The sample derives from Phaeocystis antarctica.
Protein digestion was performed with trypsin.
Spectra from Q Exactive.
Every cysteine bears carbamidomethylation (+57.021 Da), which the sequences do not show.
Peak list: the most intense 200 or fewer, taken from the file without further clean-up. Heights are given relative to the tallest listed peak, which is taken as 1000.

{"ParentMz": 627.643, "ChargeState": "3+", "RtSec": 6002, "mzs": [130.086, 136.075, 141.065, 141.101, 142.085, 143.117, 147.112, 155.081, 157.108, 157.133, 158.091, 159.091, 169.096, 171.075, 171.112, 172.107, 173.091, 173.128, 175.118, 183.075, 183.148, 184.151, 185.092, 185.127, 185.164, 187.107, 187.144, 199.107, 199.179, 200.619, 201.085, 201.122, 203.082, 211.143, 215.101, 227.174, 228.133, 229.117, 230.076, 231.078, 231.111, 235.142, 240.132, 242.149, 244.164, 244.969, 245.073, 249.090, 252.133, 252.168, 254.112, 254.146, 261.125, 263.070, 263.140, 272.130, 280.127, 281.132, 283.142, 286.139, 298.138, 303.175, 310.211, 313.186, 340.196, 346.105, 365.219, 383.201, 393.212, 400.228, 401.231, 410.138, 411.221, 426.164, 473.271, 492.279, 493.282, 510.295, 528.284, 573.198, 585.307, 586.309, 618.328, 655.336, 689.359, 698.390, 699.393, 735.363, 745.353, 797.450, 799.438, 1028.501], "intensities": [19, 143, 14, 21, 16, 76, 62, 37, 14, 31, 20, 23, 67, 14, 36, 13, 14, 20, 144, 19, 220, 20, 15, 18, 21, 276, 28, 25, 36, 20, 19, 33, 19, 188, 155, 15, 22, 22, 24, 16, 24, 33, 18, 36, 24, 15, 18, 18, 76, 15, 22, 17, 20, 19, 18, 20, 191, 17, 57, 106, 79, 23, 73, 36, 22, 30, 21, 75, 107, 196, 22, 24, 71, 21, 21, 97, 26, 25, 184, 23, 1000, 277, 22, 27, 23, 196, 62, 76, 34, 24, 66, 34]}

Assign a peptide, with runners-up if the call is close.
(ac)-GTPIVYFDM(ox)TIGGAPAGR [high]

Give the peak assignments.
585.31: y7, 586.31: y7 M+1, 183.15: int. PI-CO, 400.23: y4, 698.39: y8, 280.13: b3-H2O, 211.14: int. PI, 528.28: y6, 175.12: y1, 136.08: Imm-Y, 393.21: b4-H2O, 492.28: b5-H2O, 298.14: b3, 143.12: int. IG-CO, 735.36: int. PIVYFD, 383.20: y4-NH3, 310.21: int. PIV, 411.22: b4, 169.10: int. AP, 799.44: y9, 699.39: y8 M+1, 171.11: int. IG, 235.14: int. VY-CO, 655.34: b6-H2O, 493.28: b5-H2O M+1, 510.30: b5, 199.11: int. TP, 410.14: int. FDM(ox), 303.18: y3, 573.20: int. YFDM(ox), 228.13: int. IGG, 401.23: y4 M+1, 141.10: int. AP-CO, 473.27: int. PIVY, 426.16: int. YFD, 158.09: y1-NH3, 200.62: y4 2+, 184.15: int. PI-CO M+1, 201.09: b2, 183.08: b2-H2O, 263.07: int. DM(ox), 240.13: int. APA, 263.14: int. VY, 249.09: int. M(ox)T, 281.13: b3-H2O M+1, 231.08: int. M(ox)T-H2O, 173.09: a2, 157.11: y1-H2O

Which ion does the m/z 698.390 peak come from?
The m/z 698.390 peak is y8, meaning the last 8 residues (IGGAPAGR), charge 1+.

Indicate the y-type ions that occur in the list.
y1, y3, y4, y6, y7, y8 and y9.

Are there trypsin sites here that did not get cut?
Count: 0.

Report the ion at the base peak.
You are looking at y7 at m/z 585.307, which corresponds to the last 7 residues (GGAPAGR), charge 1+.